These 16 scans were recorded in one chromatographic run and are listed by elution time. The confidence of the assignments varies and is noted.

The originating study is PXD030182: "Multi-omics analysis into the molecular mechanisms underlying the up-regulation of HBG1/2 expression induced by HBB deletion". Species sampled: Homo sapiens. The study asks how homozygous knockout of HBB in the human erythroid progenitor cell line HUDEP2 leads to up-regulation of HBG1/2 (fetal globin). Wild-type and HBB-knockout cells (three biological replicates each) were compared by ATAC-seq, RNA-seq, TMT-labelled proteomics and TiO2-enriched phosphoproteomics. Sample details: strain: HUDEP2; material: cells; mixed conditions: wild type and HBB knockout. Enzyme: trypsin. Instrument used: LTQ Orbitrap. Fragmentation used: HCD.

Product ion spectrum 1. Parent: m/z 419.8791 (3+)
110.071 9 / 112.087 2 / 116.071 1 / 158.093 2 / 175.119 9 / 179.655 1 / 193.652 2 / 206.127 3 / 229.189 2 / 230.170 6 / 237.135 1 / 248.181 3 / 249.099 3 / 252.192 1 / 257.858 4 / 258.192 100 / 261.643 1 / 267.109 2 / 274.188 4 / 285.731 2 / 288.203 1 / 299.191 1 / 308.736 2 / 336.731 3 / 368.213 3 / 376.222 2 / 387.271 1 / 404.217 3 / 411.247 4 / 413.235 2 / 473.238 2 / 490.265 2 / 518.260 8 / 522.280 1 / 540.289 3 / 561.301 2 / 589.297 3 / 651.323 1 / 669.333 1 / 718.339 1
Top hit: [+229.1629]-C[+71.0371]NAEEHVR
Probability: 90%
Assignments: y1 = 175.119; y2 = 274.188; y3 = 411.247; y3(2+) = 206.127; y4 = 540.289; y5 = 669.333; b1 = 404.217; b2 = 518.260; b3 = 589.297; b4 = 718.339; y1-NH3 = 158.093; y4-H2O = 522.280; y4-H2O(2+) = 261.643; y5-H2O = 651.323; a1 = 376.222; a2 = 490.265; a3 = 561.301; immonium H = 110.071; immonium R-NH3 = 112.087; whole tag = 230.170

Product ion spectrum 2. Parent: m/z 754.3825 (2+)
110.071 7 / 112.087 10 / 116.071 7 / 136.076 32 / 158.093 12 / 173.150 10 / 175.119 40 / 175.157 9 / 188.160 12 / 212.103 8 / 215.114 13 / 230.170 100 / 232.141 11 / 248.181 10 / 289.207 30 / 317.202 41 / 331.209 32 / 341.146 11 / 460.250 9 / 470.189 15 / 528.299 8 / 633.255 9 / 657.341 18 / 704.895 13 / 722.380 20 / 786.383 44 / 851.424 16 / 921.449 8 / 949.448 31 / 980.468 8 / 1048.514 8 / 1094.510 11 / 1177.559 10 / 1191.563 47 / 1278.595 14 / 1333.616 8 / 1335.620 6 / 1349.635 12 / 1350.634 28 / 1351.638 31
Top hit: [TMT6plex]-SPNEEYVEVGR
Probability: 99%
Molecular formula: C62[13C]4H103N16[15N]O23; Precursor mass error: -0.8 ppm; Stretches of unproven order: none
Assignments: y1 = 175.119; y2 = 232.141; y3 = 331.209; y4 = 460.250; y6 = 722.380; y7 = 851.424; y8 = 980.468; y9 = 1094.510; y10 = 1191.563; b1 = 317.202; b3 = 528.299; b4 = 657.341; b5 = 786.383; b6 = 949.448; b7 = 1048.514; b8 = 1177.559; y1-NH3 = 158.093; y2-NH3 = 215.114; a1 = 289.207; a6 = 921.449; int PN = 212.103; int PNE = 341.146; int PNEE = 470.189; int PNEEY = 633.255; immonium R-NH3 = 112.087; immonium Y = 136.076; whole tag = 230.170

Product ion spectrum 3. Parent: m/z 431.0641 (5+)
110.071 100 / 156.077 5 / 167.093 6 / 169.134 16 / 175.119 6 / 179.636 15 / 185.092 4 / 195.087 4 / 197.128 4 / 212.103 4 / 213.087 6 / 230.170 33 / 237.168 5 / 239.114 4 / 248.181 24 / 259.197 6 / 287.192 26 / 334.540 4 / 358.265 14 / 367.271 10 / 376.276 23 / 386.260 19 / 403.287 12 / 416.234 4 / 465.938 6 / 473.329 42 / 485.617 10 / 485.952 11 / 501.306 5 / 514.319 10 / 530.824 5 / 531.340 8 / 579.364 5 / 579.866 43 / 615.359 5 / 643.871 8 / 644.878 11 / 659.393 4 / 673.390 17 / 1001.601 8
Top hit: [TMT6plex]-GVQLQTHPNVDK[TMT6plex]K[TMT6plex]
Probability: 99%
Molecular formula: C87[13C]12H166N23[15N]3O26; Precursor mass error: +2.8 ppm; Stretches of unproven order: L4-H7, N9-D11
Assignments: y1 = 376.276; y2(2+) = 367.271; y5(2+) = 531.340; y6(2+) = 579.866; b1 = 287.192; b2 = 386.260; b3 = 514.319; a1 = 259.197; a2 = 358.265; int PN = 212.103; int TH = 239.114; immonium H = 110.071; whole tag = 230.170

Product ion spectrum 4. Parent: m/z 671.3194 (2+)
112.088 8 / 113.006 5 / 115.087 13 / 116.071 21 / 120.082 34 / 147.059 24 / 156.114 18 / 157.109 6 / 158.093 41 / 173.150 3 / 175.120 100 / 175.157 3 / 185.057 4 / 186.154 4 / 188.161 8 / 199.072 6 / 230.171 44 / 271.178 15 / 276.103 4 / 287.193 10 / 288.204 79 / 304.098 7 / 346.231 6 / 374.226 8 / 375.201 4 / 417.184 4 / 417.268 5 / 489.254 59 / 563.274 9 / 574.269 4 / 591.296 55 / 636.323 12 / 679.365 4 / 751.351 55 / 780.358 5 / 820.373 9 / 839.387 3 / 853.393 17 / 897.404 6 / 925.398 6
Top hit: [+229.1629]-GSDFDC[+71.0371]ELR
Probability: 90%
Assignments: y1 = 175.120; y2 = 288.204; y4 = 591.296; y6 = 853.393; b1 = 287.193; b2 = 374.226; b3 = 489.254; b4 = 636.323; b5 = 751.351; b6 = 925.398; y1-H2O = 157.109; y1-NH3 = 158.093; y2-NH3 = 271.178; y4-NH3 = 574.269; a2 = 346.231; a6 = 897.404; int C[+71.0371]E-CO = 276.103; int C[+71.0371]E = 304.098; int C[+71.0371]EL = 417.184; immonium R-NH3 = 112.088; immonium F = 120.082; whole tag = 230.171

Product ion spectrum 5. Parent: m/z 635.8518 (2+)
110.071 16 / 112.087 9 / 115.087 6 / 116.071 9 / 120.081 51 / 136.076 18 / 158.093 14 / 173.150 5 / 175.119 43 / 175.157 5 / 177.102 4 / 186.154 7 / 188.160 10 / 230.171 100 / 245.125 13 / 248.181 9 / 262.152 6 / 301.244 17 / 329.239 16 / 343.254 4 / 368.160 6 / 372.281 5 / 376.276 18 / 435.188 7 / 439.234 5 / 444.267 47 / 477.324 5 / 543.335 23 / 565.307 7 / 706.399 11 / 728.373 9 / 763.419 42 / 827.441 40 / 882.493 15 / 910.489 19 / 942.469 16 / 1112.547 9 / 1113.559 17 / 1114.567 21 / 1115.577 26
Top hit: [TMT6plex]-VDVYGFVSR
Probability: 99%
Molecular formula: C56[13C]4H92N13[15N]O16; Precursor mass error: -2.3 ppm; Stretches of unproven order: none
Assignments: y1 = 175.119; y2 = 262.152; y5 = 565.307; y6 = 728.373; y7 = 827.441; y8 = 942.469; b1 = 329.239; b2 = 444.267; b3 = 543.335; b4 = 706.399; b5 = 763.419; b6 = 910.489; y1-NH3 = 158.093; y2-NH3 = 245.125; a1 = 301.244; a6 = 882.493; int YGF = 368.160; int DVYG = 435.188; immonium R-NH3 = 112.087; immonium F = 120.081; immonium Y = 136.076; whole tag = 230.171

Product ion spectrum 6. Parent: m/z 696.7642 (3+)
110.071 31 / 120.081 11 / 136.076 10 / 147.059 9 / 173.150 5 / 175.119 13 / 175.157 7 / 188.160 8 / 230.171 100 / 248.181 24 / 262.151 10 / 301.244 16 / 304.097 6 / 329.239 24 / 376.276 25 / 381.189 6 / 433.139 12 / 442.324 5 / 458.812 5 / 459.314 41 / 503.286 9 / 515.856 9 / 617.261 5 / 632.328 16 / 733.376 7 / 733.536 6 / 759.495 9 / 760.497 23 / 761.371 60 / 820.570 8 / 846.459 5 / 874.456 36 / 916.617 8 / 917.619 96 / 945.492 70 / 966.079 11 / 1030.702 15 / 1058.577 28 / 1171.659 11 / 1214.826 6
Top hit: [+229.1629]-VC[+71.0371]EEIAIIPSK[+229.1629]K[+229.1629]
Probability: 90%
Assignments: y1 = 376.276; y2 = 733.536; y3 = 820.570; y4 = 917.619; y4(2+) = 459.314; y5 = 1030.702; y5(2+) = 515.856; y7 = 1214.826; b1 = 329.239; b2 = 503.286; b3 = 632.328; b4 = 761.371; b5 = 874.456; b6 = 945.492; b7 = 1058.577; b8 = 1171.659; a1 = 301.244; a4 = 733.376; a5 = 846.459; int C[+71.0371]E = 304.097; int C[+71.0371]EE = 433.139; whole tag = 230.171

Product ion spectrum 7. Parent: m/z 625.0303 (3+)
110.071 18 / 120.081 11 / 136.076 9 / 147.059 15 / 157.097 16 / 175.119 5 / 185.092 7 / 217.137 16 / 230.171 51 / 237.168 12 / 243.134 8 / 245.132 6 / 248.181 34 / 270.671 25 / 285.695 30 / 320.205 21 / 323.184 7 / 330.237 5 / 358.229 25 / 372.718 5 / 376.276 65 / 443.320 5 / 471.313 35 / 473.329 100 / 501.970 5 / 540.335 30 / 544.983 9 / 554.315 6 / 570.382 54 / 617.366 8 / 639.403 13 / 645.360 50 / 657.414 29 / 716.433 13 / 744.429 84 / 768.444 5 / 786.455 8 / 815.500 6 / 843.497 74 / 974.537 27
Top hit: [+229.1629]-QIC[+71.0371]VVMLESPPK[+229.1629]
Probability: 90%
Assignments: y1 = 376.276; y2 = 473.329; y2(2+) = 237.168; y3 = 570.382; y3(2+) = 285.695; y4 = 657.414; y5 = 786.455; b1 = 358.229; b2 = 471.313; b3 = 645.360; b4 = 744.429; b5 = 843.497; b6 = 974.537; y4-H2O = 639.403; y4-H2O(2+) = 320.205; y5-H2O = 768.444; a1 = 330.237; a2 = 443.320; a3 = 617.366; a4 = 716.433; a5 = 815.500; int SP-CO = 157.097; int SP = 185.092; int ML-CO = 217.137; int LE = 243.134; int ML = 245.132; whole tag = 230.171

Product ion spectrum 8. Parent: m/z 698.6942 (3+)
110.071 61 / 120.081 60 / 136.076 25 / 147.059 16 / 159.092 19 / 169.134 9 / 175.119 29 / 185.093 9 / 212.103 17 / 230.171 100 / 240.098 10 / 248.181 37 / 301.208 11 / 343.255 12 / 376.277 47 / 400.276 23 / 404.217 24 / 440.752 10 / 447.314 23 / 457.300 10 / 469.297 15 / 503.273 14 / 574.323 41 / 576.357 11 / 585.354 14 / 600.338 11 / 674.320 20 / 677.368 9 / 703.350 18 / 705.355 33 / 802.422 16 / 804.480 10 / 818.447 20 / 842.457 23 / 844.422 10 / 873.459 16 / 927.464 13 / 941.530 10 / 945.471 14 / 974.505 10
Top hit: [+229.1629]-AVC[+71.0371]MLSNTTAVAEAWAR
Probability: 90%
Assignments: y1 = 175.119; y4 = 503.273; y6 = 703.350; y7 = 802.422; y8 = 873.459; y9 = 974.505; b1 = 301.208; b2 = 400.276; b3 = 574.323; b5 = 818.447; immonium W = 159.092; whole tag = 230.171
Likely interfering peptide: [TMT6plex]-VDDDLGTIESLEEAK[TMT6plex], 3+, precursor 698.04. Ions: y1 = 376.277; y2 = 447.314; y3 = 576.357; b4 = 674.320; b6 = 844.422; b7 = 945.471

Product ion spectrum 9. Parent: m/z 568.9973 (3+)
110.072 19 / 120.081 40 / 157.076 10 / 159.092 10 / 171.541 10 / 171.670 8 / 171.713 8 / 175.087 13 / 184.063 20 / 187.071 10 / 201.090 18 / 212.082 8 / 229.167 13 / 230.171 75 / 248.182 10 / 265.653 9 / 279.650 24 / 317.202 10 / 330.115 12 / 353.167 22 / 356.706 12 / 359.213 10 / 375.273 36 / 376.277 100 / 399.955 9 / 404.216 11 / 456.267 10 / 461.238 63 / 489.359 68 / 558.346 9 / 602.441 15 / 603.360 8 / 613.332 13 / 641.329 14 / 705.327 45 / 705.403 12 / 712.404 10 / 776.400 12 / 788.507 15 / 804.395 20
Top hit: [+229.1629]-C[+71.0371]GPM[+15.9949]VLDALIK[+229.1629]
Probability: 90%
Assignments: y1 = 376.277; y2 = 489.359; y3 = 602.441; y5 = 788.507; b1 = 404.216; b2 = 461.238; b4 = 705.327; b5 = 804.395; b4-CH4SO = 641.329; a5 = 776.400; whole tag = 230.171

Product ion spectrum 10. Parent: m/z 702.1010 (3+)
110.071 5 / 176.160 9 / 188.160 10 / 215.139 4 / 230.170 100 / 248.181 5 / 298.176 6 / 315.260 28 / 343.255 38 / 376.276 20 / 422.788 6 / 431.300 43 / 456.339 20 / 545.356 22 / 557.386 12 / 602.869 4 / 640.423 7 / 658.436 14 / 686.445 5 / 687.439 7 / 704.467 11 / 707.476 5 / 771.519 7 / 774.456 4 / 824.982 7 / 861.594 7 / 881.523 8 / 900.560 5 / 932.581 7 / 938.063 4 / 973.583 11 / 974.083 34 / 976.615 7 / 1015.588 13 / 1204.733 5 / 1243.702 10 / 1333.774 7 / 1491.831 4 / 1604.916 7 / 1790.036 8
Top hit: [TMT6plex]-ILTTIEDLDQK[TMT6plex]K[TMT6plex]
Probability: 99%
Molecular formula: C86[13C]12H169N18[15N]3O28; Precursor mass error: +2.5 ppm; Stretches of unproven order: Q10-K11
Assignments: y1 = 376.276; y3 = 861.594; y3(2+) = 431.300; y4 = 976.615; y5(2+) = 545.356; y6 = 1204.733; y6(2+) = 602.869; y7 = 1333.774; y9(2+) = 774.456; y10(2+) = 824.982; y11(2+) = 881.523; b1 = 343.255; b2 = 456.339; b3 = 557.386; b4 = 658.436; b5 = 771.519; b6 = 900.560; b7 = 1015.588; b9 = 1243.702; y3-NH3(2+) = 422.788; b4-H2O = 640.423; a1 = 315.260; int LT = 215.139; whole tag = 230.170

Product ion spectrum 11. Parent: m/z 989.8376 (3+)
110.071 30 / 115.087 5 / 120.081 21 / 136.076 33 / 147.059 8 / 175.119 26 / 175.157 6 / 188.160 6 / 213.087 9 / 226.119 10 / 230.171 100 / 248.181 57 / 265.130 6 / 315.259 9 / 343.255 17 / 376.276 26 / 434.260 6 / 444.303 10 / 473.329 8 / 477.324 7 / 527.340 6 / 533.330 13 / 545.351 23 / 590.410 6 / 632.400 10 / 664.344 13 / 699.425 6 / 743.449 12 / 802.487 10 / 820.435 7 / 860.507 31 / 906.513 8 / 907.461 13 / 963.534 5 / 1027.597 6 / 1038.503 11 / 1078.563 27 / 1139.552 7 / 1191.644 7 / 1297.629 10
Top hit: [+229.1629]-LTTPTYGDLNH[+15.9949]LVSATMSGVTTC[+71.0371]LR
Probability: 75%
Could also be: [+229.1629]-LTTPTYGDLNHLVSATM[+15.9949]SGVTTC[+71.0371]LR (prob. 15%)
The fragments leave the site open.
Assignments (best match): y1 = 175.119; y5 = 664.344; y7 = 820.435; y8 = 907.461; y9 = 1038.503; y10 = 1139.552; y12 = 1297.629; b1 = 343.255; b2 = 444.303; b3 = 545.351; b5 = 743.449; b6 = 906.513; b7 = 963.534; b8 = 1078.563; b9 = 1191.644; b3-H2O = 527.340; a1 = 315.259; immonium H = 110.071; immonium Y = 136.076; whole tag = 230.171

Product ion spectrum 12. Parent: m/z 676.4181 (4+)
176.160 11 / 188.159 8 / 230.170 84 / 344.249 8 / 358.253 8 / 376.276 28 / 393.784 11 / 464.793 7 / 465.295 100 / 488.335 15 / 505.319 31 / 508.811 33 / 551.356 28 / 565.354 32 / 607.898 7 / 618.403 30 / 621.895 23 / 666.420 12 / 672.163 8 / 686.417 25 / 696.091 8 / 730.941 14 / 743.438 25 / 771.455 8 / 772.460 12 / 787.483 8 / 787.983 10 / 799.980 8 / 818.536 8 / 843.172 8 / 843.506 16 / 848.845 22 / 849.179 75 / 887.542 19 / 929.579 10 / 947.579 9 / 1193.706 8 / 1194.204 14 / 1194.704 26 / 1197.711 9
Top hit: [TMT6plex]-QK[TMT6plex]VDSLLENLEK[TMT6plex]IEK[TMT6plex]
Probability: 99%
Molecular formula: C110[13C]16H216N24[15N]4O35; Precursor mass error: +1.2 ppm; Stretches of unproven order: Q1-D4
Assignments: y1 = 376.276; y2 = 505.319; y3 = 618.403; y4(2+) = 488.335; y7(2+) = 666.420; y8(2+) = 730.941; y9(2+) = 787.483; y11(2+) = 887.542; b4 = 929.579; b4(2+) = 465.295; b5(2+) = 508.811; b6(2+) = 565.354; b7(2+) = 621.895; b8(2+) = 686.417; b9(2+) = 743.438; b10(2+) = 799.980; precursor-NH3(4+) = 672.163; whole tag = 230.170; y9(2+) iso1 = 787.983

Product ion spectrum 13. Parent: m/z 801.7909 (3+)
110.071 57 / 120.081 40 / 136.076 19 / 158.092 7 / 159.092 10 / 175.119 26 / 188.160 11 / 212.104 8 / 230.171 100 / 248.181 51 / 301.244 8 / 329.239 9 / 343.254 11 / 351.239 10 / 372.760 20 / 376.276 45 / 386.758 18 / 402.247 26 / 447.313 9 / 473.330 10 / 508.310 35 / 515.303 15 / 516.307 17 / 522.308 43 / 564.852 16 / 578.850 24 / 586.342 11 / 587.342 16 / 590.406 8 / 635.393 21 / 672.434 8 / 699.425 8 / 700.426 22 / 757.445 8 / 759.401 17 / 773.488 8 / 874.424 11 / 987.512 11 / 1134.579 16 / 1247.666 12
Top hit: [+229.1629]-K[+229.1629]NAPC[+71.0371]ILFIDEIDAVGR
Probability: 90%
Assignments: y1 = 175.119; y4 = 402.247; y7 = 759.401; y8 = 874.424; y9 = 987.512; y10 = 1134.579; y11 = 1247.666; b2(2+) = 351.239; b3(2+) = 386.758; b5(2+) = 522.308; b6(2+) = 578.850; b7(2+) = 635.393; y1-NH3 = 158.092; immonium F = 120.081; whole tag = 230.171

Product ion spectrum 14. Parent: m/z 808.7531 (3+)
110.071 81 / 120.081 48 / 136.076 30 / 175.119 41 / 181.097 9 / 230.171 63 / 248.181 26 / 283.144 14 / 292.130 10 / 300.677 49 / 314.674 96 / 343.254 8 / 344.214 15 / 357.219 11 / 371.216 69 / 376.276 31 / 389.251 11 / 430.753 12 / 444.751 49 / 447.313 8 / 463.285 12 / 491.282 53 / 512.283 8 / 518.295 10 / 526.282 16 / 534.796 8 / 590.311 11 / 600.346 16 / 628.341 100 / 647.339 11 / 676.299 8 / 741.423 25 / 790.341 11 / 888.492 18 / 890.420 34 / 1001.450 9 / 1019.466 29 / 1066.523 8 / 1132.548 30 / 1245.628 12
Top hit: [TMT6plex]-NFHIFYQLLEGGEEETLR
Probability: 99%
Molecular formula: C108[13C]4H167N26[15N]O33; Precursor mass error: +2.1 ppm; Stretches of unproven order: G11-E13, T16-L17
Assignments: y1 = 175.119; y3 = 389.251; y4 = 518.295; y5 = 647.339; y8 = 890.420; y9 = 1019.466; y10 = 1132.548; y11 = 1245.628; b1 = 344.214; b2 = 491.282; b3 = 628.341; b3(2+) = 314.674; b4 = 741.423; b4(2+) = 371.216; b5 = 888.492; b5(2+) = 444.751; b6(2+) = 526.282; b7(2+) = 590.311; y9-H2O = 1001.450; a2 = 463.285; a3 = 600.346; int YQ = 292.130; immonium H = 110.071; immonium F = 120.081; immonium Y = 136.076; whole tag = 230.171

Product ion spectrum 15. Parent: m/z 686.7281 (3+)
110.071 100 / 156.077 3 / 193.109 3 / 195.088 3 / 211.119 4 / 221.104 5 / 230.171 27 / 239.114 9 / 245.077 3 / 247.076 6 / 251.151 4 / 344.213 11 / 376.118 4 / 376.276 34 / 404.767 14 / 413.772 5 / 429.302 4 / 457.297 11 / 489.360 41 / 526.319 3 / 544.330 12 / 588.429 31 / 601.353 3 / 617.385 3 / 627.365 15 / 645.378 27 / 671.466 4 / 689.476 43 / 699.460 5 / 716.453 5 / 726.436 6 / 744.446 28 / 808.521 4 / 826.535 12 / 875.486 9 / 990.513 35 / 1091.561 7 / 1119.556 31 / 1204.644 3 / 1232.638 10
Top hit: [TMT6plex]-NLSTVMDEIHTVLK[TMT6plex]
Probability: 99%
Molecular formula: C85[13C]8H158N20[15N]2O27S; Precursor mass error: +1.4 ppm; Stretches of unproven order: none
Assignments: y1 = 376.276; y2 = 489.360; y3 = 588.429; y4 = 689.476; y5 = 826.535; y5(2+) = 413.772; b1 = 344.213; b2 = 457.297; b3 = 544.330; b4 = 645.378; b5 = 744.446; b6 = 875.486; b7 = 990.513; b8 = 1119.556; b9 = 1232.638; y4-H2O = 671.466; y5-H2O = 808.521; y5-H2O(2+) = 404.767; b3-H2O = 526.319; b4-H2O = 627.365; b5-H2O = 726.436; a2 = 429.302; a4 = 617.385; a5 = 716.453; a8 = 1091.561; a9 = 1204.644; int HT-CO = 211.119; int HT-H2O = 221.104; int HT = 239.114; int DE = 245.077; int MD = 247.076; int IH = 251.151; int MDE = 376.118; immonium H = 110.071; whole tag = 230.171

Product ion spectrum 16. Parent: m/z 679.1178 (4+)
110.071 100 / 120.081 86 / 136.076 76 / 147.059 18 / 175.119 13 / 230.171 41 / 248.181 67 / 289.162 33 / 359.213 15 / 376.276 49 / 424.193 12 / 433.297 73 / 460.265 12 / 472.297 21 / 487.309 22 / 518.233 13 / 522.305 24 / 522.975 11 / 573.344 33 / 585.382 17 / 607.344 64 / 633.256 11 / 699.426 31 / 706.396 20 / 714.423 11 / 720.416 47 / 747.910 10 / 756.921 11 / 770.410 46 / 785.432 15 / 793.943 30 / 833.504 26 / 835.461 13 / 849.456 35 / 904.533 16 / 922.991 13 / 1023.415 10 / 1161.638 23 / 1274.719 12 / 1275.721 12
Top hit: [+229.1629]-TELFIAAEGIHTGQFVYC[+71.0371]GK[+229.1629]
Probability: 90%
Assignments: y1 = 376.276; y2 = 433.297; y3 = 607.344; y4 = 770.410; b2 = 460.265; b3 = 573.344; b4 = 720.416; b5 = 833.504; b6 = 904.533; b9 = 1161.638; b10 = 1274.719; b11(2+) = 706.396; b12(2+) = 756.921; b13(2+) = 785.432; b14(2+) = 849.456; b15(2+) = 922.991; b12-H2O(2+) = 747.910; int HTGQ = 424.193; immonium H = 110.071; immonium F = 120.081; immonium Y = 136.076; whole tag = 230.171; b10 iso1 = 1275.721